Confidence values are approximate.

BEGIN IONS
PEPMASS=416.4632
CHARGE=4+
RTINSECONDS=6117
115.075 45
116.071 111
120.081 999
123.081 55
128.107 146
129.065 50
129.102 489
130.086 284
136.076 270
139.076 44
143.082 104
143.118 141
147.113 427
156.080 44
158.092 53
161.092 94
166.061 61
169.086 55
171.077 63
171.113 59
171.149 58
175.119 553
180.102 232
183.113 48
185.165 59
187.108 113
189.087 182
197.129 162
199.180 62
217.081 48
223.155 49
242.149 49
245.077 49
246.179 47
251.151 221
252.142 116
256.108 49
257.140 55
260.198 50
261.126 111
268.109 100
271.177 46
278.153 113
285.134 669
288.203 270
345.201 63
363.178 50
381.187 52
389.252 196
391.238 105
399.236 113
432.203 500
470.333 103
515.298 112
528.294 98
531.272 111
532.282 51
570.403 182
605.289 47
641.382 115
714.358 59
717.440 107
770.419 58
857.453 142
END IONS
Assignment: FHFVSSTSELHLMK
Confidence: 0.99
Close rivals: none
Calculated monoisotopic mass: 1661.8236 Da | Precursor error: +0.1 ppm | Intensity explained: 54% | Bonds covered: 10 of 13 | Species: Mus musculus | Neutral mass: 1661.824 Da
Annotated peaks: imm F = 120.081, y1-H2O = 129.102, y1-NH3 = 130.086, y1 = 147.113, int. ST-CO = 161.092, int. ST-H2O = 171.077, int. VS = 187.108, int. ST = 189.087, int. SE = 217.081, int. LH-CO = 223.155, int. LH = 251.151, a2 = 257.140, y2-NH3 = 261.126, y2 = 278.153, b2 = 285.134, y3 = 391.238, b3 = 432.203, y4 = 528.294, b4 = 531.272, y5 = 641.382, y6 = 770.419, y7 = 857.453

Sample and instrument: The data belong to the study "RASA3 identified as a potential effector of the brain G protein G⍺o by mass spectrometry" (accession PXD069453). Species of origin: Mus musculus. Recorded for this sample: material: whole brain lysate immunoprecipitate; treatment: anti-Gαo IP, GDP; dose: 100 µM nucleotide; extract: gel plug in-gel tryptic digest. The digestion used trypsin. Data were collected with HCD fragmentation on Q Exactive Plus.